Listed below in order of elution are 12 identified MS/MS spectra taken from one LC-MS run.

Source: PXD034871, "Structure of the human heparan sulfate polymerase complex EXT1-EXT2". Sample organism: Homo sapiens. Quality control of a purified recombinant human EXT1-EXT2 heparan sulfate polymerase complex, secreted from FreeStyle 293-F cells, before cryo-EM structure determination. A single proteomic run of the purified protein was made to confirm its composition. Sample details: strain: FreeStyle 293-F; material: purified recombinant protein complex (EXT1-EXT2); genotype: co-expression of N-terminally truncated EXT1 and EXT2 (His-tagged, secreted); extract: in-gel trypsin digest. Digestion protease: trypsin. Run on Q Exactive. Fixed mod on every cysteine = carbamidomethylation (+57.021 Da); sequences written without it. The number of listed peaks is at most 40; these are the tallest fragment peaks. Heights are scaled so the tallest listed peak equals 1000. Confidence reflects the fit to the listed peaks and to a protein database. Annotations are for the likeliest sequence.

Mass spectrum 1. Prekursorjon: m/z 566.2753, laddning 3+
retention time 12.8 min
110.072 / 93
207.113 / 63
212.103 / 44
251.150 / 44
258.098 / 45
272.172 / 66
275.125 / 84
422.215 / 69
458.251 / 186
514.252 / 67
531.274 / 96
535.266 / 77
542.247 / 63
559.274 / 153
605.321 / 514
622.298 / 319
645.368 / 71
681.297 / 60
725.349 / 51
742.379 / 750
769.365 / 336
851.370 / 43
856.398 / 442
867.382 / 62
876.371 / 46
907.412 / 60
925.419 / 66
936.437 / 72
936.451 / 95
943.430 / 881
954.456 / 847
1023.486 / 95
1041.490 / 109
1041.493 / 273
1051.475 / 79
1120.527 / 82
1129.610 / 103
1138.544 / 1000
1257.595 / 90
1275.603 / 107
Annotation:
m/z 1138.544: y9
m/z 954.456: y7
m/z 742.379: y5
m/z 605.321: y4
m/z 458.251: y3
m/z 559.274: b5
m/z 1041.490: y8
m/z 1275.603: y10
m/z 936.451: y7-H2O
m/z 1023.486: y8-H2O
m/z 110.072: Imm-H
m/z 1257.595: y10-H2O
m/z 275.125: int HH
m/z 1120.527: y9-H2O
m/z 422.215: b4
m/z 272.172: y2
m/z 542.247: b5-NH3
m/z 681.297: int PSPDHF
m/z 725.349: b7-H2O
m/z 251.150: int LH
Candidates: {"NGLHHPSPDHFWPR": "99%"}
Mods: none; From protein: Exostosin-1 (EXT1, Q16394); Stretches of unproven order: N1-H4, P8-D9, P13-R14

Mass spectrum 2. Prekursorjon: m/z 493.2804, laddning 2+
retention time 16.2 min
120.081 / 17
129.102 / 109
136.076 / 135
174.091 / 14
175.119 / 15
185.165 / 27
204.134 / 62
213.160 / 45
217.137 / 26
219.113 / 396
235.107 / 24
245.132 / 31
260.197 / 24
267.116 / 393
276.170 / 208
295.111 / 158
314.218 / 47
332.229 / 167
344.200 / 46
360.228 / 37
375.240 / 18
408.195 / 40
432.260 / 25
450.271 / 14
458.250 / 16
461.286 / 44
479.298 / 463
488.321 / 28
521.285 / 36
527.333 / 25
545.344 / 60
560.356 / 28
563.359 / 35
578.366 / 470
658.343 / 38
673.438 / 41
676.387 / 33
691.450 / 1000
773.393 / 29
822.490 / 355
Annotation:
m/z 691.450: y6
m/z 578.366: y5
m/z 479.298: y4
m/z 267.116: a2
m/z 822.490: y7
m/z 276.170: int FK
m/z 332.229: y3
m/z 295.111: b2
m/z 136.076: Imm-Y
m/z 129.102: y1-H2O
m/z 204.134: y2
m/z 314.218: y3-H2O
m/z 344.200: int MLV
m/z 213.160: int LV
m/z 461.286: y4-H2O
m/z 408.195: b3
m/z 360.228: int LVF
m/z 245.132: int ML
m/z 488.321: int LVFK
m/z 185.165: int LV-CO
m/z 217.137: int ML-CO
m/z 432.260: int VFKG
m/z 375.240: int VFK
m/z 120.081: Imm-F
Candidates: {"YMLVFKGK": "99%"}
Mods: none; From protein: Exostosin-1 (EXT1, Q16394); Stretches of unproven order: G7-K8

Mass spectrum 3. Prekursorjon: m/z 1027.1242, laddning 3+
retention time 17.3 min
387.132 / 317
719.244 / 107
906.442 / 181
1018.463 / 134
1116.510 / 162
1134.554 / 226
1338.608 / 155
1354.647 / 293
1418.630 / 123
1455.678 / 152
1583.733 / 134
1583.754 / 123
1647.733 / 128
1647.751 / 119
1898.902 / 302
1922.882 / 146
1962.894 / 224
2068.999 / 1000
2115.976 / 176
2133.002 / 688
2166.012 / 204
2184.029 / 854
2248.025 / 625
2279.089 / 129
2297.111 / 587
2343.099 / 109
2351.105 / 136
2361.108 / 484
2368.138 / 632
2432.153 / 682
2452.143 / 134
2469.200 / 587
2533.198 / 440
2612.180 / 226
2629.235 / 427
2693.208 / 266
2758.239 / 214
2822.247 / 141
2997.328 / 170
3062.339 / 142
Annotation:
m/z 2068.999: y18-CH4SO
m/z 2184.029: y19-CH4SO
m/z 2133.002: y18
m/z 2432.153: y21
m/z 2368.138: y21-CH4SO
m/z 2248.025: y19
m/z 2297.111: y20-CH4SO
m/z 2469.200: y22-CH4SO
m/z 2361.108: y20
m/z 2533.198: y22
m/z 2629.235: y23-CH4SO
m/z 387.132: b3
m/z 1898.902: y16-CH4SO
m/z 1354.647: y11-CH4SO
m/z 2693.208: y23
m/z 1134.554: y9
m/z 1962.894: y16
m/z 906.442: y7
m/z 2115.976: y18-NH3
m/z 1338.608: y23-NH3^2+
m/z 2822.247: y24
m/z 1018.463: y8-NH3
m/z 1583.754: y13-CH4SO
m/z 1647.751: y13
m/z 2343.099: y20-H2O
m/z 719.244: b6
Candidates: {"CPECTAIDGLSLDQTHM[Oxidation]VERSECINK": "90%"}
Mods: oxidation on M17; From protein: Exostosin-2 (EXT2, Q93063); Stretches of unproven order: C1-P2, G9-L10, S11-D13, Q14-M17, V18-E19, R20-K26

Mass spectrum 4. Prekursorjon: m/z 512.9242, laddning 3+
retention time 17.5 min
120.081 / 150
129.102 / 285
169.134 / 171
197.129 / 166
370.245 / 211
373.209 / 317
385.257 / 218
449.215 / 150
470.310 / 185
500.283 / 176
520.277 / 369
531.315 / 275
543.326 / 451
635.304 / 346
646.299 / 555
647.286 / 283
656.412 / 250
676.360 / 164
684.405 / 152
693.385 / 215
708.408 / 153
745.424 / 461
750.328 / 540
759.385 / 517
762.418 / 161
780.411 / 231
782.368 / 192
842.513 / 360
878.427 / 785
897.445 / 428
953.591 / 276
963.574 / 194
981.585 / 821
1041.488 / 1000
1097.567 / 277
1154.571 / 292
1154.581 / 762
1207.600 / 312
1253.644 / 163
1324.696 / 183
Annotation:
m/z 1041.488: y8
m/z 878.427: y7
m/z 750.328: y6
m/z 520.277: y4
m/z 635.304: y5
m/z 373.209: y3
m/z 1154.571: y9
m/z 129.102: y1-H2O
m/z 1253.644: y10
m/z 120.081: Imm-F
Candidates: {"ADPVLYKDDFPEK": "99%"}
Mods: none; From protein: Exostosin-2 (EXT2, Q93063); Stretches of unproven order: A1-P3, P11-K13

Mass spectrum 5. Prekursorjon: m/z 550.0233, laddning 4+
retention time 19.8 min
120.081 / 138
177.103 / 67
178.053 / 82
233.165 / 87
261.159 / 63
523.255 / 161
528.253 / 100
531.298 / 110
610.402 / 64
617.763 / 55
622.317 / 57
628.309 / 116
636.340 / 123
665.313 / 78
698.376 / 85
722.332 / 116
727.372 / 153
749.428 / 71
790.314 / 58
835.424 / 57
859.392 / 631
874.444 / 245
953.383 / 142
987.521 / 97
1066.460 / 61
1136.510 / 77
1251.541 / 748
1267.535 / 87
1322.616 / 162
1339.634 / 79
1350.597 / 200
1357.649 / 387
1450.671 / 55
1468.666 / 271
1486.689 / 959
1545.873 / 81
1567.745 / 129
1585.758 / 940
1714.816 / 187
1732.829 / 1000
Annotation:
m/z 1732.829: y15
m/z 1486.689: y13
m/z 1585.758: y14
m/z 859.392: y7
m/z 1357.649: y12
m/z 1714.816: y15-H2O
m/z 120.081: Imm-F
m/z 1567.745: y14-H2O
m/z 722.332: y6
m/z 528.253: y4
m/z 233.165: int FL-CO
m/z 1339.634: y12-H2O
m/z 665.313: y5
m/z 177.103: a2
m/z 261.159: int FL
m/z 835.424: b15^2+
Candidates: {"GFFLFVEGGRIDHGHHESR": "99%"}
Mods: none; Stretches of unproven order: G1-L4, G8-D12, H16-R19

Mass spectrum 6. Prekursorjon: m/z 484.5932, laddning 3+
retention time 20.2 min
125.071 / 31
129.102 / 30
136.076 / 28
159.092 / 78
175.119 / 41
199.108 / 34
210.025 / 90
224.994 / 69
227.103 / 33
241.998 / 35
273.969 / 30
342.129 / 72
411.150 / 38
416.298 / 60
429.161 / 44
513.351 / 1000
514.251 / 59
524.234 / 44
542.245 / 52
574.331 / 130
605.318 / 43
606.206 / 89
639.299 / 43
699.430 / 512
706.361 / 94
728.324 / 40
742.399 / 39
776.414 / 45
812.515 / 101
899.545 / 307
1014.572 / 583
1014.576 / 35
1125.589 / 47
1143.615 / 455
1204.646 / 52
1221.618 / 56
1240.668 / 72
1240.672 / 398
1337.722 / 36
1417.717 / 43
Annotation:
m/z 513.351: y4
m/z 1014.572: y8
m/z 699.430: y5
m/z 1143.615: y9
m/z 899.545: y7
m/z 812.515: y6
m/z 159.092: Imm-W
m/z 342.129: int PED
m/z 1240.668: y10
m/z 416.298: y3
m/z 542.245: int PEDSL
m/z 429.161: int PEDS
m/z 639.299: int PPEDSL
m/z 175.119: y1
m/z 728.324: int PEDSLW
m/z 1337.722: y11
m/z 199.108: int PE-CO
m/z 227.103: int PE
Candidates: {"NPPEDSLWPKIR": "99%"}
Mods: none; From protein: Exostosin-2 (EXT2, Q93063); Stretches of unproven order: K10-I11

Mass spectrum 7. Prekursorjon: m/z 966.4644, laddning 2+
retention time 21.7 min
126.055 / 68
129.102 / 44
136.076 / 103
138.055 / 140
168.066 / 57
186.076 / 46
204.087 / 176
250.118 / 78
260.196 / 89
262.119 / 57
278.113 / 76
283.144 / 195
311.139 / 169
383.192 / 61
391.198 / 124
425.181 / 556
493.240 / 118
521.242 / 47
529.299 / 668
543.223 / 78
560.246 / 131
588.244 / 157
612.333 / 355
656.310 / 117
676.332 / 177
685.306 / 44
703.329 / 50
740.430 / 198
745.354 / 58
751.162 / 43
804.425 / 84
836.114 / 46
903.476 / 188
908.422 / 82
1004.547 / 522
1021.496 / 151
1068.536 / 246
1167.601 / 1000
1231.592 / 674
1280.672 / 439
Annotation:
m/z 1167.601: y10-CH4SO
m/z 1231.592: y10
m/z 529.299: y5
m/z 425.181: b3
m/z 612.333: y6-CH4SO
m/z 1068.536: y9
m/z 740.430: y7-CH4SO
m/z 283.144: a2
m/z 676.332: y6
m/z 311.139: b2
m/z 588.244: b4
m/z 560.246: a4
m/z 391.198: int NYL
m/z 136.076: Imm-Y
m/z 260.196: y2
m/z 804.425: y7
m/z 250.118: int NY-CO
m/z 278.113: int NY
m/z 383.192: int PGDI
m/z 262.119: int FN
m/z 129.102: y1-H2O
Candidates: {"YFNYLYTYKM[Oxidation]PGDIK": "99%"}
Mods: oxidation on M10; From protein: Exostosin-2 (EXT2, Q93063); Stretches of unproven order: Y1-F2, T7-Y8, P11-D13, I14-K15

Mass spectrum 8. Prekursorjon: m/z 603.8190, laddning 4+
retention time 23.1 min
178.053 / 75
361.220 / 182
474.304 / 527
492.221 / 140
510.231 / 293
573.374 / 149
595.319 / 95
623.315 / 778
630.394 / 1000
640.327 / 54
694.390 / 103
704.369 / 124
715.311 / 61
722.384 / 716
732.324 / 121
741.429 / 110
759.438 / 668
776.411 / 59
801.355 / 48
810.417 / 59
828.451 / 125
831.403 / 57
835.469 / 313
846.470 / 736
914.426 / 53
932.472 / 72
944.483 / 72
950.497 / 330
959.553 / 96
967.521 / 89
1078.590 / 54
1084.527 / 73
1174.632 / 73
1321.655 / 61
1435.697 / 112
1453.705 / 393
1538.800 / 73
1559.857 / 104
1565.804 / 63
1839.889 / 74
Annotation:
m/z 630.394: y6
m/z 623.315: b6
m/z 846.470: y8
m/z 722.384: b7
m/z 759.438: y7
m/z 474.304: y4
m/z 1453.705: b13
m/z 950.497: b9
m/z 835.469: b8
m/z 510.231: b5
m/z 361.220: y3
m/z 573.374: y5
m/z 492.221: b5-H2O
m/z 828.451: y8-H2O
m/z 704.369: b7-H2O
m/z 1435.697: b13-H2O
m/z 741.429: y7-H2O
m/z 694.390: a7
m/z 959.553: y9
m/z 595.319: a6
m/z 1839.889: b17
m/z 1321.655: b12-H2O
m/z 1078.590: b10
Candidates: {"HGESVLVLDKCTNLSEGVLSVR": "99%"}
Mods: only the fixed ones; From protein: Exostosin-2 (EXT2, Q93063); Stretches of unproven order: H1-V5, C11-N13, S20-R22

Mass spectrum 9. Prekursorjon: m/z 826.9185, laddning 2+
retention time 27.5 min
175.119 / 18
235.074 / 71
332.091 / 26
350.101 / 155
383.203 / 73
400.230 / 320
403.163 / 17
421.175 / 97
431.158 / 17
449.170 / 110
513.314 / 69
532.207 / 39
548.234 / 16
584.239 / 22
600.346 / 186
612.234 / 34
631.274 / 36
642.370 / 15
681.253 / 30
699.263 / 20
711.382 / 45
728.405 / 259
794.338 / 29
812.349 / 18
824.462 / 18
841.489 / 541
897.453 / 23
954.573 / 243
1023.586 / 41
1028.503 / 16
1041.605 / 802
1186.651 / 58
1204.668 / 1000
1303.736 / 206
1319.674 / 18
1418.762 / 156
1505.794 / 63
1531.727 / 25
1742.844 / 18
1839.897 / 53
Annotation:
m/z 1204.668: y10
m/z 1041.605: y9
m/z 841.489: y7
m/z 400.230: y3
m/z 728.405: y6
m/z 954.573: y8
m/z 1303.736: y11
m/z 600.346: y5
m/z 1418.762: y12
m/z 350.101: b3
m/z 449.170: b4
m/z 421.175: a4
m/z 383.203: y3-NH3
m/z 235.074: b2
m/z 513.314: y4
m/z 1505.794: y13
m/z 1186.651: y10-H2O
m/z 711.382: y6-NH3
m/z 1023.586: y9-H2O
m/z 612.234: b5
m/z 681.253: b6-H2O
m/z 794.338: b7-H2O
m/z 332.091: b3-H2O
m/z 584.239: a5
m/z 699.263: b6
m/z 824.462: y7-NH3
m/z 812.349: b7
m/z 175.119: y1
m/z 431.158: b4-H2O
m/z 548.234: b5-CH4SO
Candidates: {"M[Oxidation]SDVYSILQSIPQR": "99%"}
Mods: oxidation on M1; From protein: Exostosin-2 (EXT2, Q93063); Stretches of unproven order: P12-Q13

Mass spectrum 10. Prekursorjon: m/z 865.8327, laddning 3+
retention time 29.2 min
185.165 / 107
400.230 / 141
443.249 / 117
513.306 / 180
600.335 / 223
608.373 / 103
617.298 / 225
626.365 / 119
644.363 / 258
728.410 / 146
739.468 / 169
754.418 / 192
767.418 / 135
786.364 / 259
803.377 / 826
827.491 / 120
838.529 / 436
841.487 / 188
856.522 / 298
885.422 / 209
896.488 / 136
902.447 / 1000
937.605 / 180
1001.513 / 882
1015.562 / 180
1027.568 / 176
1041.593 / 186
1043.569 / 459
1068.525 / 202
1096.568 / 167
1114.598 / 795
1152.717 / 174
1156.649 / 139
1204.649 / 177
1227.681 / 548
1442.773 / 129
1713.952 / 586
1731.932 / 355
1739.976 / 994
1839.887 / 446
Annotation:
m/z 902.447: y7
m/z 1739.976: y15
m/z 1001.513: y8
m/z 803.377: y6
m/z 1114.598: y9
m/z 1227.681: y10
m/z 617.298: y5
m/z 885.422: y7-NH3
m/z 443.249: b4
m/z 185.165: a2
Candidates: {"VITEVSKVPSLSKLLVVWNNQNK": "90%"}
Mods: none; From protein: Exostosin-2 (EXT2, Q93063); Stretches of unproven order: V1-E4, V5-V8, P9-K13, N19-K23

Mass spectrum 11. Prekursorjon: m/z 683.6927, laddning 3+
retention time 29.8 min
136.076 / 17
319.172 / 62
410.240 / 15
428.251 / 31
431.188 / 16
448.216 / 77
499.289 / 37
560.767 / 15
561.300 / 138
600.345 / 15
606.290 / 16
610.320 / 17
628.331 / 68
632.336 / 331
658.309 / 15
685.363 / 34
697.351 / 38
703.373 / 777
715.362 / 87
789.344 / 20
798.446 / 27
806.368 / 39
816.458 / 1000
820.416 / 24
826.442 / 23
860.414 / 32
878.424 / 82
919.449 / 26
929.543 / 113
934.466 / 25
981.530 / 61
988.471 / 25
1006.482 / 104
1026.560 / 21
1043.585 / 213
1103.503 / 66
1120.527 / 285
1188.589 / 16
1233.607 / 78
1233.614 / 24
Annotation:
m/z 816.458: y8
m/z 703.373: y7
m/z 632.336: y6
m/z 1120.527: b10
m/z 1043.585: y10
m/z 561.300: y5
m/z 929.543: y9
m/z 1006.482: b9
m/z 715.362: b7
m/z 878.424: b8
m/z 448.216: y4
m/z 628.331: b6
m/z 1103.503: b10-NH3
m/z 319.172: y3
m/z 697.351: b7-H2O
m/z 499.289: b5
m/z 685.363: y7-H2O
m/z 860.414: b8-H2O
m/z 428.251: b4
m/z 798.446: y8-H2O
m/z 988.471: b9-H2O
m/z 1233.614: b11
m/z 1026.560: y10-NH3
m/z 136.076: Imm-Y
m/z 610.320: b6-H2O
m/z 431.188: y4-NH3
m/z 560.767: b10^2+
m/z 410.240: b4-H2O
Candidates: {"GEKIAESYQNILAAIEGSR": "99%"}
Mods: none; From protein: Exostosin-1 (EXT1, Q16394); Stretches of unproven order: G1-I4, G17-R19

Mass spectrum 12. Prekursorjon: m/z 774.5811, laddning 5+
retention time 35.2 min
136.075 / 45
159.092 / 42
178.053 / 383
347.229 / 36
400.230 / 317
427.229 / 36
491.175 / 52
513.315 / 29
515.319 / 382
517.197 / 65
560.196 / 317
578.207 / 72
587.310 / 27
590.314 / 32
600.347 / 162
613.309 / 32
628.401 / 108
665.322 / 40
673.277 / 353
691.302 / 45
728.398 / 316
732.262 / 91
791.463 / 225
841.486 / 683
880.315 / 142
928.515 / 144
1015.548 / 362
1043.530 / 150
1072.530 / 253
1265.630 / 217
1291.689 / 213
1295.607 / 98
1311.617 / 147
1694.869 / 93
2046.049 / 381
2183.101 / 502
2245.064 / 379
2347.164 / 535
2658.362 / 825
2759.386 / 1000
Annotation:
m/z 2759.386: y23
m/z 2658.362: y22
m/z 2183.101: y17
m/z 515.319: y5
m/z 2046.049: y16
m/z 1015.548: y9
m/z 791.463: y7
m/z 1265.630: y20^2+
m/z 1291.689: y11
m/z 928.515: y8
m/z 880.315: b7-H2O
m/z 628.401: y6
m/z 517.197: b4
m/z 136.075: Imm-Y
m/z 159.092: Imm-W
m/z 347.229: y3
Candidates: {"WTNDYSMVLTGAAIYHKYYHYLYSHYLPASLK": "90%"}
Mods: none; From protein: Exostosin-1 (EXT1, Q16394); Stretches of unproven order: W1-D4, Y5-L9, G11-A12, A13-Y15, K17-Y21, L22-Y23, P28-A29, S30-K32